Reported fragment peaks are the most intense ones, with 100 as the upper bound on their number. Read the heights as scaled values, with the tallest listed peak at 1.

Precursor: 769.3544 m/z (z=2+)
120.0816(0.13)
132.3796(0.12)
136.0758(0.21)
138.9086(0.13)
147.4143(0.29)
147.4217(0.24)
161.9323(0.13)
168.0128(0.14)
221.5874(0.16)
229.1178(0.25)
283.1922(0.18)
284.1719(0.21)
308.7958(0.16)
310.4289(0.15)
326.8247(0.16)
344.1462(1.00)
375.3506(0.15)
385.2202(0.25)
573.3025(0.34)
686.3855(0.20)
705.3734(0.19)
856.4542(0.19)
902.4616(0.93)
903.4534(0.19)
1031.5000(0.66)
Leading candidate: LDDYESEISTTHK
Confidence in the match: 99%
Competing matches: none found
Monoisotopic mass: 1536.6944 Da
Precursor error: -0.1 ppm
Backbone bonds with an ion: 8 of 12
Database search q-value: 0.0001
Protein's organism: Trichoplusia ni
Measured neutral mass: 1536.694 Da
Assigned peaks: 136.0758 = immonium Y; 229.1178 = b2; 284.1719 = y2; 344.1462 = b3; 385.2202 = y3; 573.3025 = y5; 686.3855 = y6; 902.4616 = y8; 1031.5000 = y9

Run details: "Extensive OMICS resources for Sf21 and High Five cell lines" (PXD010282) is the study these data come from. The study covers Spodoptera frugiperda and Trichoplusia ni. Conditions of this sample: strain: High Five; material: cells; extract: tryptic peptides, high pH reversed-phase prefractionated; method: MaxQuant Andromeda peak list, HCD FTMS. Cleaved with trypsin. Fragment m/z values are singly charged equivalents where a charge could be assigned, and as recorded otherwise.